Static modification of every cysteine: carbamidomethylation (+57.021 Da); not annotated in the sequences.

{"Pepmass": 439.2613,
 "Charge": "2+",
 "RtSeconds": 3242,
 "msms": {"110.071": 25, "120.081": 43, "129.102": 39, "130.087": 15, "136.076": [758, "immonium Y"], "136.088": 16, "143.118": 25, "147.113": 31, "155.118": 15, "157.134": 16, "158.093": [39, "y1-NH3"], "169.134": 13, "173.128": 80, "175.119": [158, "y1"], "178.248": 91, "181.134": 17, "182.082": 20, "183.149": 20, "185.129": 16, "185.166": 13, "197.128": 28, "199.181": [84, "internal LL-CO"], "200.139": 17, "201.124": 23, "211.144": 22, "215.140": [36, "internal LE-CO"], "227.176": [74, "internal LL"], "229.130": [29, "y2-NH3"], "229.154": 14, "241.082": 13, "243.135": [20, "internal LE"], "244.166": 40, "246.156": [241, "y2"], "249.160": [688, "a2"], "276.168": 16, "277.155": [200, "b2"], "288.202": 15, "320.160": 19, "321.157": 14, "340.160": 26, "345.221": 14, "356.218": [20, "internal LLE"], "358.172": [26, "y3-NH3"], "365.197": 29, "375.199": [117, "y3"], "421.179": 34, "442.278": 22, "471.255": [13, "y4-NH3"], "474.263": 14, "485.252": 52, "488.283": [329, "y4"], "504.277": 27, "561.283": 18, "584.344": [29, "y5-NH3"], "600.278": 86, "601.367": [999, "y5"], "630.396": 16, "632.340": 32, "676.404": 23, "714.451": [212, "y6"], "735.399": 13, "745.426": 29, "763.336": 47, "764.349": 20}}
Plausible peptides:
- YLLLEAR: 0.99
Formula: C41H68N10O11 | Monoisotopic mass: 876.5069 Da | Order not shown by the fragments: none

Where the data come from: Organism of origin: Moorella thermoacetica ATCC 39073. The sample: strain: ATCC 39073. The protease used was trypsin. Precursors were fragmented using HCD; instrument: Orbitrap Fusion Lumos.